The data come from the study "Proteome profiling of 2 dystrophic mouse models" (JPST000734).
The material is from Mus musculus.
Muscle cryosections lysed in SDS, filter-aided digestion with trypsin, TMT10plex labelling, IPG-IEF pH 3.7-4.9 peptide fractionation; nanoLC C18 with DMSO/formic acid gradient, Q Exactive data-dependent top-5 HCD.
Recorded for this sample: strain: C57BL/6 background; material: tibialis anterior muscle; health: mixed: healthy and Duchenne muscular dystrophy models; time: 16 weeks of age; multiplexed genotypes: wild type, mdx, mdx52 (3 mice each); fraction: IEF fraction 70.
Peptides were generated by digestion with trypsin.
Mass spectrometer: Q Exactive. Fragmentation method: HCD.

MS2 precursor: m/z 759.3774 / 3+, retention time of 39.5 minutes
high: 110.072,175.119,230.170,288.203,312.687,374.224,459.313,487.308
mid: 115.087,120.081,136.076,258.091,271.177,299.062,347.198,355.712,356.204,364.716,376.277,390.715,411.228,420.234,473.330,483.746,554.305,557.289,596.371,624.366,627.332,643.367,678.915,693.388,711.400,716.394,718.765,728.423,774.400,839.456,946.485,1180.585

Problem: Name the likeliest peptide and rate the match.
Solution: (tmt)-GSIHSQPC(cam)SFTEAEIDIR (0.99)

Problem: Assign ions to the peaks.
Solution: imm. H at 110.072 | imm. F at 120.081 | y1 at 175.119 | intact tag at 230.170 | internal PC(cam) at 258.091 | y2-NH3 at 271.177 | y2 at 288.203 | b4++ at 312.687 | b5-H2O++ at 347.198 | b5++ at 356.204 | b2 at 374.224 | b6-H2O++ at 411.228 | b6++ at 420.234 | a3 at 459.313 | b3 at 487.308 | a4 at 596.371 | b4 at 624.366 | b5-H2O at 693.388 | b5 at 711.400 | y6 at 716.394 | b6 at 839.456 | y8 at 946.485 | y10 at 1180.585

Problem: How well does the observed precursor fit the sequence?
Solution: The error is -0.1 ppm relative to the theoretical m/z of 759.3775.

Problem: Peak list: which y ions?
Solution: y1, y2, y6, y8 and y10.

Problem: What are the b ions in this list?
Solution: b2, b3, b4, b5 and b6.

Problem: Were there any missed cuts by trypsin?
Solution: No, none.